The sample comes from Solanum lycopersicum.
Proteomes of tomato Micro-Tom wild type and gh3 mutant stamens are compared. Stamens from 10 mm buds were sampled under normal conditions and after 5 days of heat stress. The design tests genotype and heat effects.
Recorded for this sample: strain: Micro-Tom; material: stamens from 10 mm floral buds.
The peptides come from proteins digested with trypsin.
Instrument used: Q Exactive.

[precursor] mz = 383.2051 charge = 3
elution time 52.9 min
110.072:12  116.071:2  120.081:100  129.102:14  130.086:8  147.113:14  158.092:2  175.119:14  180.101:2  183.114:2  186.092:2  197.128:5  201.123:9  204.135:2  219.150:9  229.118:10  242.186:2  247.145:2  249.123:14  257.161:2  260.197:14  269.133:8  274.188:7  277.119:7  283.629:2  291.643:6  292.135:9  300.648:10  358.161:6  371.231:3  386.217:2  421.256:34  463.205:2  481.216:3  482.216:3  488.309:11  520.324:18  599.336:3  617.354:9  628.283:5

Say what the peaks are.
imm(F) at 120.081 | y3 at 421.256 | y4 at 520.324 | y1 at 175.119 | internal-TF at 249.123 | imm(H) at 110.072 | internal-FV-CO at 219.150 | y2 at 274.188 | b6 at 628.283 | b5 at 481.216 | internal-FV at 247.145 | b5-H2O at 463.205 | y1-NH3 at 158.092 | y2-NH3 at 257.161

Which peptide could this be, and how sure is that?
{"AGHNTFVFVR": 0.99}

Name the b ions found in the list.
b5 and b6.

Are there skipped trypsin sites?
No site was missed.

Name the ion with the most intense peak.
What appears at m/z 120.081 is imm(F), namely the immonium ion of phenylalanine.

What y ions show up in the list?
y1, y2, y3 and y4.